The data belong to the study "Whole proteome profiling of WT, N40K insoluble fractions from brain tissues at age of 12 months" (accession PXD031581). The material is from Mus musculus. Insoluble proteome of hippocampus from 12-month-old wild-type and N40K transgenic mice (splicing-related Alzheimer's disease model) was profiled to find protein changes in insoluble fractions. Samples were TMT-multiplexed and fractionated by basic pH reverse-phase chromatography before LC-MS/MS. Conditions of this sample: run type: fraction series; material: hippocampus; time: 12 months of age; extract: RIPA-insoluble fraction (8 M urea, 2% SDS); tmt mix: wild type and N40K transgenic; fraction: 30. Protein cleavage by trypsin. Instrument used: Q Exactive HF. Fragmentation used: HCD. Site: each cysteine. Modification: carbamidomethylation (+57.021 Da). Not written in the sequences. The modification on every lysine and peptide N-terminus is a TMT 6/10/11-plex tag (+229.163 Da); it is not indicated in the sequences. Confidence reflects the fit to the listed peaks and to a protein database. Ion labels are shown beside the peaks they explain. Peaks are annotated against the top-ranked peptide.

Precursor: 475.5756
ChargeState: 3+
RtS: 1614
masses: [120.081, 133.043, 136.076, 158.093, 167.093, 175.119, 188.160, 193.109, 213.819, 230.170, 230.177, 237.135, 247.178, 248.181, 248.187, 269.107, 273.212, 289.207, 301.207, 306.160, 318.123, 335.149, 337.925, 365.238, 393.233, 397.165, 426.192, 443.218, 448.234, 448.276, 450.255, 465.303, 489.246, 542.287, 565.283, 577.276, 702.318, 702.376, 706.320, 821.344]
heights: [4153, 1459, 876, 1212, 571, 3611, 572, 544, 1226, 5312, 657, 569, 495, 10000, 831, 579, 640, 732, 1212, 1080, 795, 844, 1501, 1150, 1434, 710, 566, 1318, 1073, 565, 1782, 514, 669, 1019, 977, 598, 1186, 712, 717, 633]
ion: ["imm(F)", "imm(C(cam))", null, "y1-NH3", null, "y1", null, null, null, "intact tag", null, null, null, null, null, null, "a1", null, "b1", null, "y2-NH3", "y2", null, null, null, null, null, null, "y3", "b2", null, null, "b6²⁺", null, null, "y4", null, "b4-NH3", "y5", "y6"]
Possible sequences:
1. AFRDEELCR	high
Monoisotopic mass: 1423.7081 Da; Observed mass: 1423.705 Da; Order not fixed by the main ion series: none